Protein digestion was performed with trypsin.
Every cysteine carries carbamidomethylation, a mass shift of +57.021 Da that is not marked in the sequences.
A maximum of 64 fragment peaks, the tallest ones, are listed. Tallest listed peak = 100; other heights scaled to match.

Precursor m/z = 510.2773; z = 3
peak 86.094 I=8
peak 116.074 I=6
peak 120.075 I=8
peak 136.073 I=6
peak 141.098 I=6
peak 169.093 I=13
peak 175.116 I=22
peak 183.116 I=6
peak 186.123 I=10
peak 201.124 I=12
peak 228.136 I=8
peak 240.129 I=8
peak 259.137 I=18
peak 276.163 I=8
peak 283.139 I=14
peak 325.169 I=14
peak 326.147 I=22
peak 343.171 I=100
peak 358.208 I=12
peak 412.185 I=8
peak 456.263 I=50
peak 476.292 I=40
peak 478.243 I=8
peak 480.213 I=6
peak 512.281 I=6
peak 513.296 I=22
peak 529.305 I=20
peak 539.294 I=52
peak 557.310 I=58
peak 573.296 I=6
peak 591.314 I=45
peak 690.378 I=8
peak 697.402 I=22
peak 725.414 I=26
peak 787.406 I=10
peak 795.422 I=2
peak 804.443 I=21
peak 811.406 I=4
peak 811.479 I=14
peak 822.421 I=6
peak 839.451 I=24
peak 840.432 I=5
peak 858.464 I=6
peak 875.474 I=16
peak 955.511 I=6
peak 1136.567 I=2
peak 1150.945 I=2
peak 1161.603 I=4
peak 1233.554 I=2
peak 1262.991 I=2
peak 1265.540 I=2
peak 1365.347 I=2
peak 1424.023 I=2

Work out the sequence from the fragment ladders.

The precursor is at m/z 510.2773, its charge is 3+, and its neutral mass is 1527.810 Da.

y ladder from the C-terminus, baseline water + proton = 19.018:
y1 175.116: +156.098 = R
y2 276.163: +101.047 = T
y4 476.292: +200.129 = a gap that could be L/I + S, or T + V
y5 591.314: +115.022 = D
y6 690.378: +99.064 = V
y8 875.474: +185.096 = a gap that could be A + N, or G + Q
The whole peptide (MH+) lies 653.34 above the last y ion, matching an unread stretch

b series | from N-terminus | start H+ (1.007):
b2 228.136: +227.129 = a gap that could be A + R, or L/I + N, or Q + V
b3 343.171: +115.035 = D
b4 456.263: +113.092 = L/I
b5 557.310: +101.047 = T
b7 725.414: +168.104 = a gap that could be A + P
b8 839.451: +114.037 = N

The complement of y 875.474 lies 97.04 from b 557.310: P
The complement of y 875.474 lies 71.06 from b 725.414: A

So far the sequence reads <227.129>DLTPANVD<200.129>TR, with masses in place of the unread parts. L is written for L/I.

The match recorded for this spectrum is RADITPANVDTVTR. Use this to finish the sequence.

227.129 = RA (calculated 227.138)
200.129 = TV (calculated 200.116)
Total: 1527.801 Da calculated, 1527.810 Da from the precursor.

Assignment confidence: confident
Matched peaks:
343.171  b3
557.310  b5
539.294  b5-H2O
456.263  b4
591.314  y5
476.292  y4
725.414  b7
839.451  b8
326.147  b3-NH3
697.402  a7
175.116  y1
804.443  y7
259.137  y2-NH3
875.474  y8
283.139  int(PAN)
325.169  b3-H2O
201.124  int(TV)
358.208  y3-NH3
787.406  y7-NH3
228.136  b2
276.163  y2
86.094  immonium L/I
478.243  y9-NH3++
690.378  y6
183.116  int(TV-H2O)
573.296  y5-H2O
822.421  b8-NH3
858.464  y8-NH3
955.511  y9-NH3
1136.567  b11-H2O